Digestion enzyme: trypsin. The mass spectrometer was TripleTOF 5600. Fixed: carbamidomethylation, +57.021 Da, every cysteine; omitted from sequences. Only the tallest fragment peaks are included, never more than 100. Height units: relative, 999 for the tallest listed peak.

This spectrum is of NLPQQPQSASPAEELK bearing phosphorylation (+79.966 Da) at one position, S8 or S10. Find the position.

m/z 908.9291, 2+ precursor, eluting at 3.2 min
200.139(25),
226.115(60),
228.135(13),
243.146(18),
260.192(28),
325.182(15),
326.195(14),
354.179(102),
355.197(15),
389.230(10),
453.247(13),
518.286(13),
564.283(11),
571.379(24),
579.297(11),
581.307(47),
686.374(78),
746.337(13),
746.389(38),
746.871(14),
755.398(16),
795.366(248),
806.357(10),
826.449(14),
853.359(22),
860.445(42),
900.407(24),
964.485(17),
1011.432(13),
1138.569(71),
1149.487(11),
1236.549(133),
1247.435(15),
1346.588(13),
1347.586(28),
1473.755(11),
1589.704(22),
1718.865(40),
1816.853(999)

The ion evidence from y7 at 853.359 and b9 at 964.485 matches a modified S10 and not a modification on S8. Site: S10. Peptide: NLPQQPQSAS(+79.97)PAEELK.

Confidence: 0.99
What each peak is: 260.192 y2 | 518.286 y4 | 686.374 y6 | 853.359 y7 | 1011.432 y9 | 1236.549 y11 | 1589.704 y14 | 795.366 y14^2+ | 228.135 b2 | 325.182 b3 | 453.247 b4 | 581.307 b5 | 964.485 b9 | 755.398 y7-98 | 1138.569 y11-98 | 1346.588 y12-18 | 1347.586 y12-17 | 746.389 y14-98^2+ | 564.283 b5-17 | 200.139 a2 | 900.407 p-17^2+ | 1816.853 p | 354.179 PQQ internal